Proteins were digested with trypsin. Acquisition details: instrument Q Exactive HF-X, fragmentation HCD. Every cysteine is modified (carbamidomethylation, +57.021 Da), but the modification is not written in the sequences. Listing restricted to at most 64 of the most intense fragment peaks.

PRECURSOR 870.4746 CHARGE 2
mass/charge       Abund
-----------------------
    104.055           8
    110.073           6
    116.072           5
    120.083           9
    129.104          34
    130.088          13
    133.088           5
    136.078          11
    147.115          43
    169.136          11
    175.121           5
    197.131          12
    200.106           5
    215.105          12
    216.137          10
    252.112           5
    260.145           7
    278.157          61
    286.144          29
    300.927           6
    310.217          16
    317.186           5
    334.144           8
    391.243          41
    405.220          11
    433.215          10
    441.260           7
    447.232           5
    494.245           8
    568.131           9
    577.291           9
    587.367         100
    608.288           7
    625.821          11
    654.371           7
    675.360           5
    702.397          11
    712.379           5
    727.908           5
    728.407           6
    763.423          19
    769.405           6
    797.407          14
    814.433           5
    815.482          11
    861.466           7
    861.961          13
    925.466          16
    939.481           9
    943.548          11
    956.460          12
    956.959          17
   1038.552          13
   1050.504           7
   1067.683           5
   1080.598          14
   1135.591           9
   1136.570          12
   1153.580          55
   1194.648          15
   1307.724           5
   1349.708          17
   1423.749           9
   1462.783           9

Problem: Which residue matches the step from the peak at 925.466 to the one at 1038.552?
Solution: gap=113.086; residue=leucine or isoleucine (L/I); residue mass=113.084

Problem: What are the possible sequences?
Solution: VDAFLNHQIDPVLMK (high)

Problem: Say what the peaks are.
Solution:
147.115,y1+
278.157,y2+
391.243,y3+
587.367,y5+
702.397,y6+
815.482,y7+
943.548,y8+
1080.598,y9+
1194.648,y10+
1307.724,y11+
654.371,y11++
727.908,y12++
763.423,y13++
215.105,b2+
286.144,b3+
433.215,b4+
797.407,b7+
925.466,b8+
1038.552,b9+
1153.580,b10+
577.291,b10++
625.821,b11++
1349.708,b12+
675.360,b12++
1462.783,b13+
129.104,y1-H2O+
130.088,y1-NH3+
260.145,y2-H2O+
405.220,a4+
769.405,a7+
861.466,precursor-H2O++
861.961,precursor-NH3++
169.136,internal PV-CO
197.131,internal PV
252.112,internal NH
310.217,internal PVL
334.144,internal DAF
441.260,internal PVLM
447.232,internal DAFL
494.245,internal HQID
104.055,immonium M
110.073,immonium H
120.083,immonium F
728.407,y12++ M+1

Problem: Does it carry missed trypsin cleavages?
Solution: No missed cleavages.